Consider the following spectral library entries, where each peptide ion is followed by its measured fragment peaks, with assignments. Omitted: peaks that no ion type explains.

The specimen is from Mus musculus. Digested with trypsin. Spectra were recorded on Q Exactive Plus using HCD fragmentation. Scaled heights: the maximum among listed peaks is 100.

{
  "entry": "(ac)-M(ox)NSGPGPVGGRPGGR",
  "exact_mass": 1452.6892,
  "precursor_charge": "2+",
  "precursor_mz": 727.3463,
  "mass_to_charge": [695.349,386.213,639.329,190.052,503.779,532.289,495.265,835.450,989.524,240.097,175.118,892.469,575.805,369.187,426.743,418.228,632.826,1046.543,1004.481,523.777,112.087,738.399,299.134,656.356,351.201,582.308,408.223,304.095,384.150,212.102,430.138,1006.547,909.492],
  "y": [100,20,12,10,9,9,7,6,6,6,5,5,4,4,4,3,3,3,3,3,3,3,2,2,2,2,2,2,2,2,2,2,2],
  "annotation": ["precursor-CH4SO^2","y4","y7-NH3","b1","y11^2","y12^2","y11-NH3^2","y9-NH3","y11-NH3","b2-CH4SO","y1","y10-NH3","y13^2","y4-NH3","y9^2","y9-NH3^2","y14^2","y12-NH3","b11-CH4SO","y12-NH3^2","imm. R-NH3","y8-NH3","SGPG internal","y7","PGPV internal","y6-NH3","PGPVG internal","b2","b4-CH4SO","GPG internal","b4-H2O","y11","y10"]
}
Conf.: confident, 99%

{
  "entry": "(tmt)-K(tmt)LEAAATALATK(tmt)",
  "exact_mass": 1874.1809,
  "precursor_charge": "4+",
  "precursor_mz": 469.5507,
  "mass_to_charge": [486.316,563.353,521.835,572.359,477.322,376.274,450.798,548.359,230.169,598.872,607.877,415.280,530.348,157.133,145.097,661.442,265.678,643.433,155.081,173.092,239.164,322.220,185.128,350.758,459.311,1042.664,294.215,664.417,230.159,829.551,714.469],
  "y": [100,99,83,79,66,53,51,44,40,37,37,31,26,7,7,6,6,6,6,6,5,5,4,4,4,4,3,3,2,2,2],
  "annotation": ["b5^2","b7-H2O^2","b6^2","b7^2","y2","y1","b4^2","y3","cleaved tag","b8-H2O^2","b8^2","b3^2","y3-H2O","AL-CO internal","AT-CO internal","y4","y3-H2O^2","y4-H2O","AT-H2O internal","AT internal","y2^2","y4-H2O^2","AL internal","b2^2","y2-H2O","b6","b1^2","b9^2","y2-H2O^2","b3","y5-H2O"]
}
Conf.: confident, 99%

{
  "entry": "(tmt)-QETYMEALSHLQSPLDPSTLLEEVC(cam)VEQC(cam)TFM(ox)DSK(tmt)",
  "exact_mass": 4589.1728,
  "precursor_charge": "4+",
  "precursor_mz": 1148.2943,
  "mass_to_charge": [1037.005,463.305,874.425,830.908,578.332,376.274,268.128,110.071,326.169,232.110,865.419,979.492,1170.566,661.369,260.105,230.169,725.366,767.381,243.133,973.480,909.482,1069.510,766.881,808.436,701.333,1282.613,1082.495,259.091,1195.580,1011.459,1197.574,710.339,1133.511,872.433,1028.500,413.201,133.042,389.147,1326.613,1390.611,215.138,751.378,167.081,372.175,487.270,399.222,1028.000,641.347,241.081,185.091,227.174,286.138,1236.112,1261.568,882.419,358.227],
  "y": [100,64,39,37,31,29,27,25,22,22,21,21,20,18,18,18,17,17,17,17,16,16,16,15,15,14,14,14,13,13,12,12,12,12,12,12,12,11,11,10,10,9,9,9,8,8,8,7,7,7,7,6,6,6,6,6],
  "annotation": ["b16^2","y2","b13^2","b12^2","y3","y1","PST-H2O internal","imm. H","PLD internal","VC(cam)-CO internal","b13-H2O^2","b15^2","b19-H2O^2","y4-CH4SO","VC(cam) internal","cleaved tag","y4","b11^2 13C","LE internal","y6","y6-CH4SO","y7-CH4SO","b11^2","y5-CH4SO","b10-H2O^2","b9","b7","EE internal","b8","b6","y8-CH4SO","b10^2","y7","y5","b16-NH3^2","SPLD internal","imm. C(cam)","EVC(cam) internal","y9-CH4SO","y9","TL internal","b4","SP-H2O internal","LEE internal","b2","PSTL internal","b16-H2O^2","PSTLLE internal","EE-H2O internal","SP internal","LL internal","PST internal","b20^2","y8","b5","b1"]
}
Conf.: confident, 99%

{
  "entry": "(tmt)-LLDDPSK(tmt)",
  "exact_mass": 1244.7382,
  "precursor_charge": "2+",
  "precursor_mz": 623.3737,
  "mass_to_charge": [230.169,560.359,686.390,571.364,343.253,376.274,315.258,675.387,456.336,463.307,903.497,790.409,542.348,614.366],
  "y": [100,96,60,32,29,26,18,11,10,8,7,3,2,2],
  "annotation": ["cleaved tag","y3","b4","b3","b1","y1","a1","y4","b2","y2","y6","y5","y3-H2O","precursor-H2O^2"]
}
Conf.: confident, 99%

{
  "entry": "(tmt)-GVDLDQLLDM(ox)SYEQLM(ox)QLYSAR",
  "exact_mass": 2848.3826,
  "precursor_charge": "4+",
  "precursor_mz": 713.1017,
  "mass_to_charge": [857.453,501.285,729.395,496.250,614.369,136.075,333.187,737.391,175.118,970.537,609.333,820.428,263.069,230.169,101.071,332.090,386.259,223.107,244.092,933.512,229.117,884.425,246.155,829.457,1083.620,350.100,1190.613,1061.570,158.092,720.364,240.097,251.102,258.108,276.100,389.184,376.152,235.074,214.154,102.055,997.511,201.123,942.543,242.149,316.161,358.264,293.112,1198.647],
  "y": [100,89,81,62,53,44,42,38,36,32,31,27,26,21,19,18,17,16,16,16,16,14,13,12,12,11,11,10,9,9,9,9,8,8,8,8,8,8,7,7,7,7,7,6,6,6,6],
  "annotation": ["b6","b3","b5","y4","b4","imm. Y","y3","y6","y1","b7","y5","y7-CH4SO","DM(ox) internal","cleaved tag","imm. Q","DM(ox)S-H2O internal","b2","SY-CO internal","DQ internal","y8-CH4SO","DL internal","y7","y2","a6","b8","DM(ox)S internal","y10-CH4SO","y9-CH4SO","y1-NH3","y6-NH3","EQ-H2O internal","SY internal","EQ internal","M(ox)Q internal","QLM(ox) internal","LDM(ox) internal","M(ox)S internal","QL-CO internal","imm. E","y8","DL-CO internal","a7","QL internal","y3-NH3","a2","YE internal","b9"]
}
Conf.: confident, 99%

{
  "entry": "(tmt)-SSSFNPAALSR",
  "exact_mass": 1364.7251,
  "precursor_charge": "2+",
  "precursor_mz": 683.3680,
  "mass_to_charge": [230.169,752.375,175.118,317.201,614.360,240.133,120.081,638.333,491.264,991.499,158.092,674.862,920.465,245.123,674.361,1049.526,724.380,289.206,610.338,262.151,112.087,963.506,404.232,376.238,353.217,728.401,358.207,962.499],
  "y": [100,70,54,22,19,18,17,17,16,12,12,12,12,11,11,10,10,10,9,9,6,6,6,6,5,5,5,3],
  "annotation": ["cleaved tag","b5","y1","b1","y6","PAA internal","imm. F","b4","b3","b8","y1-NH3","precursor-NH3^2","b7","y2-NH3","precursor-H2O^2","y10","a5","a1","a4","y2","imm. R-NH3","a8","b2","a2","PAAL internal","y7","y3-NH3","y9"]
}
Conf.: confident, 99%